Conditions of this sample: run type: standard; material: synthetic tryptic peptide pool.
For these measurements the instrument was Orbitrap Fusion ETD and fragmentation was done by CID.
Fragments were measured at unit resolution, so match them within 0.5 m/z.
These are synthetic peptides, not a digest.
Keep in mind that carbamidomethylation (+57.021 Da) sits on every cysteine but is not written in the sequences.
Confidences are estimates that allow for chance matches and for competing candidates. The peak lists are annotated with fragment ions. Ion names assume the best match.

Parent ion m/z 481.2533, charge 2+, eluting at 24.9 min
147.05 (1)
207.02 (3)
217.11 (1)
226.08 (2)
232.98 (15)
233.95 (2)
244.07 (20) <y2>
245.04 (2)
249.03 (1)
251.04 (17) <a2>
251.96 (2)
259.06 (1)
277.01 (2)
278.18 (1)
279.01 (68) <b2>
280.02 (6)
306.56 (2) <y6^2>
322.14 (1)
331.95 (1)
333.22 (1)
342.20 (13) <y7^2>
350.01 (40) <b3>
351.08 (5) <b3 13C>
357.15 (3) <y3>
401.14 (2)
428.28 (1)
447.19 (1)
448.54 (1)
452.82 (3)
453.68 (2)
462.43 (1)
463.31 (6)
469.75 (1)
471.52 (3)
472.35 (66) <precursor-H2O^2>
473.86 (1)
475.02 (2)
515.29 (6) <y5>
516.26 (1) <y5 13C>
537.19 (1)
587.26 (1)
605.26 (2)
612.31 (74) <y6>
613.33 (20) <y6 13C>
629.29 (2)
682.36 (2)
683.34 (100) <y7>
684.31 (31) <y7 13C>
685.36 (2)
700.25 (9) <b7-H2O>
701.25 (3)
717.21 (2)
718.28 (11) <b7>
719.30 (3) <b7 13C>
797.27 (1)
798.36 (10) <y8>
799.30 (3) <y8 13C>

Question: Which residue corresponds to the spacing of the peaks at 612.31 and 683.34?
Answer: Delta = 71.03; match: alanine (A) (residue mass 71.04).

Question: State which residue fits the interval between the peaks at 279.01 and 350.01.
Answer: Subtraction gives 71.00, which matches the residue mass of alanine (A) (71.04).

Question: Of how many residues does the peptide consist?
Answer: Length: 9 residues.

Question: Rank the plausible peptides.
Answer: YDAPSALPK 0.99

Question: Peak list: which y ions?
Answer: y2, y3, y5, y6, y7 and y8.